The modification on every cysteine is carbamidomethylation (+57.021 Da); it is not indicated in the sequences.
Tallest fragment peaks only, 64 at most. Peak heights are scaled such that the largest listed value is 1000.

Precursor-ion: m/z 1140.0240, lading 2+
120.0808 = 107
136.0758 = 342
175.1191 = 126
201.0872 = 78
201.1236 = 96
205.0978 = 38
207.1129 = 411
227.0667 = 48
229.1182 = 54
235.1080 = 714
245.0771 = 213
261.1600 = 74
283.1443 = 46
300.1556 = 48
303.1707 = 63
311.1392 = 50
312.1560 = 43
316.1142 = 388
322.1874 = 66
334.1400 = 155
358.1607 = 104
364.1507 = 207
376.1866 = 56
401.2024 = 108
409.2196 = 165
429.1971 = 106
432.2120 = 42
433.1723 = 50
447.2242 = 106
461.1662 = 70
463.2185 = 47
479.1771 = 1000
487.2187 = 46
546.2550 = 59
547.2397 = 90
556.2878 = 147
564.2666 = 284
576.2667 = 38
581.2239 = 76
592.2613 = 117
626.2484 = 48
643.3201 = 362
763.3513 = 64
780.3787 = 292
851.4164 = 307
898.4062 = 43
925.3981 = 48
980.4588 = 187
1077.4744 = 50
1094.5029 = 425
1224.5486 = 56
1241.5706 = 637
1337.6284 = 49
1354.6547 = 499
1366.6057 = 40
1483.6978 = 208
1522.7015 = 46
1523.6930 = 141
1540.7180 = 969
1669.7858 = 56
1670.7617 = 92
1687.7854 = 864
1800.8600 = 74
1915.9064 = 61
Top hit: YAEDIFGELFNEAHSFSFR, secure
Modifications: none
Intensity explained: 92%
Protein: Actin-binding protein WASF1 (WASF1, Q92558)
Residues: 47-65
Annotation: immonium F (120.08); immonium Y (136.08); y1 (175.12); int(AE) (201.09); int(DI-CO) (201.12); int(FG) (205.10); a2 (207.11); int(ED-H2O) (227.07); int(DI) (229.12); b2 (235.11); int(ED) (245.08); int(IF) (261.16); int(GEL) (300.16); int(AED) (316.11); y2 (322.19); int(FGE) (334.14); int(EDI) (358.16); b3 (364.15); int(DIF) (376.19); y3 (409.22); int(AEDI) (429.20); int(IFGE) (447.22); b4-H2O (461.17); b4 (479.18); y4 (556.29); a5 (564.27); b5 (592.26); y5 (643.32); y6-NH3 (763.35); y6 (780.38); y7 (851.42); b8 (925.40); y8 (980.46); y9-NH3 (1077.47); y9 (1094.50); y10-NH3 (1224.55); y10 (1241.57); y11-NH3 (1337.63); y11 (1354.65); y12 (1483.70); y13-H2O (1522.70); y13-NH3 (1523.69); y13 (1540.72); y14-H2O (1669.79); y14-NH3 (1670.76); y14 (1687.79); y15 (1800.86); y16 (1915.91)

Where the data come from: This one is from Homo sapiens. Proteins were digested with trypsin. Fragmentation was carried out by HCD.